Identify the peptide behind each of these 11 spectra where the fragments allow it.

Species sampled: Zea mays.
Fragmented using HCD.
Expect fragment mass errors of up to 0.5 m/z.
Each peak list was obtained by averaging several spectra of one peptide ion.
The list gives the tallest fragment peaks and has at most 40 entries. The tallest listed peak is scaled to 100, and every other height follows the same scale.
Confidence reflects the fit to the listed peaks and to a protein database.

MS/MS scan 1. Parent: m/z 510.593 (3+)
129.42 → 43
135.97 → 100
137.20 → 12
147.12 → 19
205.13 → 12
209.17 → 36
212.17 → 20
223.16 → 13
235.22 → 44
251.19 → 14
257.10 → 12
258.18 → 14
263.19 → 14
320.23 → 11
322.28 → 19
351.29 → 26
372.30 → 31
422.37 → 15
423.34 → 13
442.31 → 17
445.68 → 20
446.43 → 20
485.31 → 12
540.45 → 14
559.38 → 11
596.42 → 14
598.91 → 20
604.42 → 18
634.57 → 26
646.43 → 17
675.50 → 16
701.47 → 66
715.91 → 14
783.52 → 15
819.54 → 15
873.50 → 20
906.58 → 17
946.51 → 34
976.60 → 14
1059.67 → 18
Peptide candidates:
- VYAHIYHSHFQK (prob. 99%)
PTMs: none
Molecular formula: C73H100N20O17
Monoisotopic mass: 1528.7575 Da
Bond coverage: 10 of 11
Assigned peaks:
m/z 147.12: y1
m/z 422.37: y3
m/z 559.38: y4
m/z 646.43: y5
m/z 783.52: y6
m/z 946.51: y7
m/z 1059.67: y8
m/z 598.91: y9²⁺
m/z 634.57: y10²⁺
m/z 715.91: y11²⁺
m/z 263.19: b2
m/z 258.18: y2-NH3
m/z 235.22: a2

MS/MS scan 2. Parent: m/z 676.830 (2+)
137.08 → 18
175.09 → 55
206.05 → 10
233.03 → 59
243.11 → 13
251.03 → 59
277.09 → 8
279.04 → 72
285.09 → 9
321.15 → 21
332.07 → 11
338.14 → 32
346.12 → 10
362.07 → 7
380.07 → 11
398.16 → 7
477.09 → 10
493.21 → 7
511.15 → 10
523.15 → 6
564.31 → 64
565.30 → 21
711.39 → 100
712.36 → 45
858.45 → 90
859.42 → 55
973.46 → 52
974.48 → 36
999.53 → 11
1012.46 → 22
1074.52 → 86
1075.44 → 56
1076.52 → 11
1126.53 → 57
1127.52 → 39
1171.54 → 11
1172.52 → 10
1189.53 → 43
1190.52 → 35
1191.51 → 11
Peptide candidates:
- YDTDFFILYR (prob. 99%)
PTMs: none
Molecular formula: C66H89N13O18
Monoisotopic mass: 1351.6449 Da
Bond coverage: 8 of 9
Assigned peaks:
m/z 175.09: y1
m/z 338.14: y2
m/z 564.31: y4
m/z 711.39: y5
m/z 858.45: y6
m/z 973.46: y7
m/z 1074.52: y8
m/z 1189.53: y9
m/z 279.04: b2
m/z 380.07: b3
m/z 321.15: y2-NH3
m/z 1171.54: y9-H2O
m/z 362.07: b3-H2O
m/z 477.09: b4-H2O
m/z 251.03: a2
m/z 565.30: y4 M+1
m/z 712.36: y5 M+1
m/z 859.42: y6 M+1
m/z 974.48: y7 M+1
m/z 1075.44: y8 M+1
m/z 1190.52: y9 M+1

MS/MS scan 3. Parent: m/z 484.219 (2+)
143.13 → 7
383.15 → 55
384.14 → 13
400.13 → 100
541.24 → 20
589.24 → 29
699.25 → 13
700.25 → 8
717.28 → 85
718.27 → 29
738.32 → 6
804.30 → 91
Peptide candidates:
- YSEGMPGAR (prob. 90%)
PTMs: none
Molecular formula: C40H62N12O14S
Monoisotopic mass: 966.4229 Da
Bond coverage: 3 of 8
Assigned peaks:
m/z 400.13: y4
m/z 717.28: y7
m/z 804.30: y8
m/z 383.15: y4-NH3
m/z 699.25: y7-H2O
m/z 384.14: y4-NH3 M+1
m/z 718.27: y7 M+1

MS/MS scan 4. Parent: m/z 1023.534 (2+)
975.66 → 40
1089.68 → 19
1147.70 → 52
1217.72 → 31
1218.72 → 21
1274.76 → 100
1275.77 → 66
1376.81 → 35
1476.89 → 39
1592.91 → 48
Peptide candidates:
- VQQVDTTGAGDAFVGALLQR (prob. 60%)
- another sequence or form (prob. 40%)
Assigned peaks:
m/z 1089.68: y10
m/z 1217.72: y12
m/z 1274.76: y13
m/z 1476.89: y15
m/z 1218.72: y12 M+1
m/z 1275.77: y13 M+1

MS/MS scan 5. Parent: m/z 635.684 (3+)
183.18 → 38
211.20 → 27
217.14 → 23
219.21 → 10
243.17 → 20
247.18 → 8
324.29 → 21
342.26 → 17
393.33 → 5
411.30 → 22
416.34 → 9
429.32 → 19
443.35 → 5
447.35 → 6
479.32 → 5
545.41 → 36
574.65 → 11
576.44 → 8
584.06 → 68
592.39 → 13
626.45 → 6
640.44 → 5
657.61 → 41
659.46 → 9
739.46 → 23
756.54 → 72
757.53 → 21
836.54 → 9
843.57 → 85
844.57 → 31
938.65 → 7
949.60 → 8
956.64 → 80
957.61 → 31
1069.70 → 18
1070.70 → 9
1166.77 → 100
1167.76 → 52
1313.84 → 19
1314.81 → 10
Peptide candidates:
- YSEIVFPILSPDPATKK (prob. 99%)
PTMs: none
Molecular formula: C90H141N19O26
Monoisotopic mass: 1904.0295 Da
Bond coverage: 9 of 16
From protein: Cytochrome f (petA, P46617)
Protein's organism: Zea mays
Assigned peaks:
m/z 447.35: y4
m/z 659.46: y6
m/z 756.54: y7
m/z 843.57: y8
m/z 956.64: y9
m/z 1069.70: y10
m/z 1166.77: y11
m/z 584.06: y11²⁺
m/z 1313.84: y12
m/z 657.61: y12²⁺
m/z 247.18: b4²⁺
m/z 592.39: b5
m/z 739.46: b6
m/z 836.54: b7
m/z 949.60: b8
m/z 429.32: y4-H2O
m/z 938.65: y9-H2O
m/z 757.53: y7 M+1
m/z 844.57: y8 M+1
m/z 957.61: y9 M+1
m/z 1070.70: y10 M+1
m/z 1167.76: y11 M+1
m/z 1314.81: y12 M+1

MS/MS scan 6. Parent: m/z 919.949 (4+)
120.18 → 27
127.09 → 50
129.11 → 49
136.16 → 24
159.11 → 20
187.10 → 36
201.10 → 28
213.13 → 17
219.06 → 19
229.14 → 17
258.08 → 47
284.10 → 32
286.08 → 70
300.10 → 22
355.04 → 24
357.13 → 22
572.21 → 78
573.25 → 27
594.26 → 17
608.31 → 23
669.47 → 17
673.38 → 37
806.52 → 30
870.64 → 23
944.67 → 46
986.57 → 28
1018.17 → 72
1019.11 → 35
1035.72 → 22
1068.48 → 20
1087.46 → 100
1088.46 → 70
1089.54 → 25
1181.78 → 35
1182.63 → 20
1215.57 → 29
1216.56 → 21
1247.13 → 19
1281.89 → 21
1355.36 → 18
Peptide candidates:
- VWAETFYAM[Oxidation]AENNVM[Oxidation]FEGILLKPSMVTPGAEAK (prob. 90%)
PTMs: oxidation on M9 and oxidation on M15
Molecular formula: C166H254N38O50S3
Monoisotopic mass: 3675.7663 Da
Bond coverage: 12 of 32
Assigned peaks:
m/z 572.21: y6
m/z 673.38: y7
m/z 1087.46: y11
m/z 1215.57: y12
m/z 608.31: y12²⁺
m/z 806.52: y16²⁺
m/z 944.67: y18²⁺
m/z 1018.17: y19²⁺
m/z 1181.78: y22²⁺
m/z 1281.89: y24²⁺
m/z 1355.36: y25²⁺
m/z 286.08: b2
m/z 357.13: b3
m/z 129.11: y1-H2O
m/z 201.10: y2-NH3
m/z 258.08: a2
m/z 120.18: imm F
m/z 136.16: imm Y
m/z 159.11: imm W
m/z 573.25: y6 M+1
m/z 1088.46: y11 M+1
m/z 1216.56: y12 M+1

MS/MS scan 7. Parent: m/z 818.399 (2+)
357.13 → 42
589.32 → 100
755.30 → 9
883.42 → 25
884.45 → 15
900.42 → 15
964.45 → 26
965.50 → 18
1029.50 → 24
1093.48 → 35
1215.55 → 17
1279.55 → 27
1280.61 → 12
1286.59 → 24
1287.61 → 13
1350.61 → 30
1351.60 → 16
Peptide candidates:
- VWAWEM[Oxidation]VEPLMTK (prob. 90%)
PTMs: oxidation on M6
Molecular formula: C76H114N16O20S2
Monoisotopic mass: 1634.7837 Da
Bond coverage: 5 of 12
Assigned peaks:
m/z 589.32: y5
m/z 964.45: y8
m/z 1093.48: y9
m/z 1279.55: y10
m/z 1350.61: y11
m/z 357.13: b3
m/z 900.42: b7-H2O
m/z 1029.50: b8-H2O
m/z 965.50: y8 M+1
m/z 1280.61: y10 M+1
m/z 1351.60: y11 M+1

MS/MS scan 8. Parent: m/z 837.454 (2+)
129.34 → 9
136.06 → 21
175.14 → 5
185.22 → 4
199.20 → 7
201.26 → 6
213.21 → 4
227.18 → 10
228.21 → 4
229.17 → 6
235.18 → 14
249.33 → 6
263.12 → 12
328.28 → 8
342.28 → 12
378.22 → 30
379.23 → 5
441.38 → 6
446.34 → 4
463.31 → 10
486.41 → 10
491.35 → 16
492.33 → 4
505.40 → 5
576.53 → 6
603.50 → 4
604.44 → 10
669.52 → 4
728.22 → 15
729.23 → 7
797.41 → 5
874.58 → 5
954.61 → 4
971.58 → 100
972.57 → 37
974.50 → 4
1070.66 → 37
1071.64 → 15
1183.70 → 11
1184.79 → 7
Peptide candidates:
- YVDLIVPGYTHLQR (prob. 99%)
PTMs: none
Molecular formula: C78H120N20O21
Monoisotopic mass: 1672.8937 Da
Bond coverage: 7 of 13
Assigned peaks:
m/z 175.14: y1
m/z 874.58: y7
m/z 971.58: y8
m/z 486.41: y8²⁺
m/z 1070.66: y9
m/z 1183.70: y10
m/z 263.12: b2
m/z 378.22: b3
m/z 491.35: b4
m/z 604.44: b5
m/z 954.61: y8-NH3
m/z 235.18: a2
m/z 463.31: a4
m/z 576.53: a5
m/z 379.23: b3 M+1
m/z 492.33: b4 M+1
m/z 972.57: y8 M+1
m/z 1071.64: y9 M+1
m/z 1184.79: y10 M+1

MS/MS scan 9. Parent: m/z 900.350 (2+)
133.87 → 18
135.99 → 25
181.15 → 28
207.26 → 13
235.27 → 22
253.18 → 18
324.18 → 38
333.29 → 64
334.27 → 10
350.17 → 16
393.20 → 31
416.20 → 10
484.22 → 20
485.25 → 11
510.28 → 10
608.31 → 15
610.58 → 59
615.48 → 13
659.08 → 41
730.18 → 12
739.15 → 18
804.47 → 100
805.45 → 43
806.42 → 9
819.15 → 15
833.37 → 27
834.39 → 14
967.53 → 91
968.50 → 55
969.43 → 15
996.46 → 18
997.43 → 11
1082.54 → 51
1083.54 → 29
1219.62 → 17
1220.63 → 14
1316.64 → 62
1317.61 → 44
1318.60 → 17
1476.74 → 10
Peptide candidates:
- YC[Carbamidomethyl]C[Carbamidomethyl]PHDYPVC[Carbamidomethyl]DTGR (prob. 99%)
PTMs: carbamidomethylation on C2, carbamidomethylation on C3 and carbamidomethylation on C10
Molecular formula: C74H106N22O25S3
Monoisotopic mass: 1798.6862 Da
Bond coverage: 9 of 13
Assigned peaks:
m/z 333.29: y3
m/z 608.31: y5
m/z 804.47: y7
m/z 967.53: y8
m/z 1082.54: y9
m/z 1219.62: y10
m/z 610.58: y10²⁺
m/z 1316.64: y11
m/z 659.08: y11²⁺
m/z 1476.74: y12
m/z 739.15: y12²⁺
m/z 819.15: y13²⁺
m/z 324.18: b2
m/z 484.22: b3
m/z 833.37: b6
m/z 996.46: b7
m/z 805.45: y7 M+1
m/z 834.39: b6 M+1
m/z 968.50: y8 M+1
m/z 997.43: b7 M+1
m/z 1083.54: y9 M+1
m/z 1220.63: y10 M+1
m/z 1317.61: y11 M+1

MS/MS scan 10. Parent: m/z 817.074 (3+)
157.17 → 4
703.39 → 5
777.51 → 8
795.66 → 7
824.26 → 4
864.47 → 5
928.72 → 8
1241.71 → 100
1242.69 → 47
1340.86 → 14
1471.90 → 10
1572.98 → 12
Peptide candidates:
- VQSQTSM[Oxidation]VTMVPESLQASKPER (prob. 40%)
- VQSQTSMVTM[Oxidation]VPESLQASKPER (prob. 20%)
- another sequence or form (prob. 40%)
These differ only in where the modification sits.
Assigned peaks, taking the likeliest candidate:
m/z 928.72: y8
m/z 1241.71: y11
m/z 1340.86: y12
m/z 1471.90: y13
m/z 1572.98: y14
m/z 157.17: y1-H2O
m/z 1242.69: y11 M+1

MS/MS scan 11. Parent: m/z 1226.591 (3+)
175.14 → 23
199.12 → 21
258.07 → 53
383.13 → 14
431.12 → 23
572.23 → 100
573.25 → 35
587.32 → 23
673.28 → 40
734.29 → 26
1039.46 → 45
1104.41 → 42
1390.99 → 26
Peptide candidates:
- VWAETFYAM[Oxidation]AEN[Deamidated]NVM[Oxidation]FEGILLKPSMVTPGAEAK (prob. 15%)
- VWAETFYAMAEN[Deamidated]NVM[Oxidation]FEGILLKPSM[Oxidation]VTPGAEAK (prob. 15%)
- VWAETFYAM[Oxidation]AENN[Deamidated]VMFEGILLKPSM[Oxidation]VTPGAEAK (prob. 15%)
- VWAETFYAM[Oxidation]AEN[Deamidated]NVMFEGILLKPSM[Oxidation]VTPGAEAK (prob. 15%)
- another sequence or form (prob. 40%)
These differ only in where the modification sits.
Assigned peaks, taking the likeliest candidate:
m/z 572.23: y6
m/z 673.28: y7
m/z 1390.99: y26²⁺
m/z 587.32: b5
m/z 734.29: b6
m/z 258.07: a2
m/z 573.25: y6 M+1